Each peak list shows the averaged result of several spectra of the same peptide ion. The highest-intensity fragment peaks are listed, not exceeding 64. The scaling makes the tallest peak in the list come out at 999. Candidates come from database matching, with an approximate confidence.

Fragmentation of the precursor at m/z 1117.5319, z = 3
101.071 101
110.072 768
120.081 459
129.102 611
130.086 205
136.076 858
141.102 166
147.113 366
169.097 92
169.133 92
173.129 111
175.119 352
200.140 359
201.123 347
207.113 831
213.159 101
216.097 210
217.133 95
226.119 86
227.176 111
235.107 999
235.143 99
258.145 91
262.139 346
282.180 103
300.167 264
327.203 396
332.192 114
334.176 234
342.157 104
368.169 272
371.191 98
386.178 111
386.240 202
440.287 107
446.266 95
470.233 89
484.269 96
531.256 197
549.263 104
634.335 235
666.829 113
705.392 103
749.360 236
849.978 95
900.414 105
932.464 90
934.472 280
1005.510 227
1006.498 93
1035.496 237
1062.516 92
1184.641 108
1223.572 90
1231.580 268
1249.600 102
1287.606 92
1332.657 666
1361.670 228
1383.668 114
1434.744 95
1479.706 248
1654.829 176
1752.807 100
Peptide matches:
* AYVTGGVNQNIFNGYFEDLNEAGKDSTAIDK	strong, 90%
Monoisotopic mass: 3349.5739 Da
Intensity explained: 56%
Backbone bonds with an ion: 12 of 30
Species: Escherichia coli
Identified fragments:
101.071 101 Imm-Q
110.072 768 ?
120.081 459 Imm-F
129.102 611 y1-H2O
130.086 205 y1-NH3
136.076 858 Imm-Y
141.102 166 ?
147.113 366 y1
169.097 92 ?
169.133 92 ?
173.129 111 int(VT-CO)
175.119 352 ?
200.140 359 ?
201.123 347 int(VT)
207.113 831 a2
213.159 101 ?
216.097 210 int(TGG)
217.133 95 ?
226.119 86 ?
227.176 111 ?
235.107 999 b2
235.143 99 ?
258.145 91 int(VTG)
262.139 346 y2
282.180 103 ?
300.167 264 ?
327.203 396 ?
332.192 114 ?
334.176 234 b3
342.157 104 ?
368.169 272 ?
371.191 98 ?
386.178 111 ?
386.240 202 ?
440.287 107 ?
446.266 95 y4
470.233 89 int(NQNI)
484.269 96 ?
531.256 197 b6-H2O
549.263 104 b6
634.335 235 y6
666.829 113 ?
705.392 103 ?
749.360 236 y7
849.978 95 ?
900.414 105 ?
932.464 90 ?
934.472 280 y9
1005.510 227 y10
1006.498 93 y10 iso1
1035.496 237 ?
1062.516 92 ?
1184.641 108 ?
1223.572 90 ?
1231.580 268 y12-NH3
1249.600 102 ?
1287.606 92 ?
1332.657 666 ?
1361.670 228 y13
1383.668 114 ?
1434.744 95 ?
1479.706 248 b28-H2O^2+
1654.829 176 ?
1752.807 100 y16

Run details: Species sampled: Escherichia coli. The peptide ions were fragmented by HCD.